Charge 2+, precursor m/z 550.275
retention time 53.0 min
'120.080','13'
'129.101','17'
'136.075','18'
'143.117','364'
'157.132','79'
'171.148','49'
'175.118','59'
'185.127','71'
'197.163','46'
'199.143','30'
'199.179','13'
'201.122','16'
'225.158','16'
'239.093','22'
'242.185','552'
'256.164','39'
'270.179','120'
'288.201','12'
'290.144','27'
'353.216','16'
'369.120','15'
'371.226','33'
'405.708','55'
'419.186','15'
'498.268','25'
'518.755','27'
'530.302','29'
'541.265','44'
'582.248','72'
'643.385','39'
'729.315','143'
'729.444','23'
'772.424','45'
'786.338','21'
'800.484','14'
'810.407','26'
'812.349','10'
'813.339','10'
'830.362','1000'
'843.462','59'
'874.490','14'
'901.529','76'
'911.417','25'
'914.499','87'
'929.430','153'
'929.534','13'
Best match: [Carbamidomethyl]-LVTFYEDR [80%]
Neutral mass: 1098.535 Da
Fragment matches: 830.362 is y6, 242.185 is a2, 143.117 is a1, 929.430 is y7, 729.315 is y5, 270.179 is b2, 582.248 is y4, 175.118 is y1, 541.265 is precursor-H2O++, 371.226 is b3, 290.144 is y2, 911.417 is y7-H2O, 136.075 is Imm-Y, 353.216 is b3-H2O, 201.122 is internal VT, 419.186 is y3, 120.080 is Imm-F, 812.349 is y6-H2O, 813.339 is y6-NH3

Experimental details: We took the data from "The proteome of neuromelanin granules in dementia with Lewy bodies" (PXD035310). Organism of origin: Homo sapiens. The proteins underwent trypsin digestion. The measurements used Orbitrap Fusion Lumos as the mass spectrometer and HCD for fragmentation.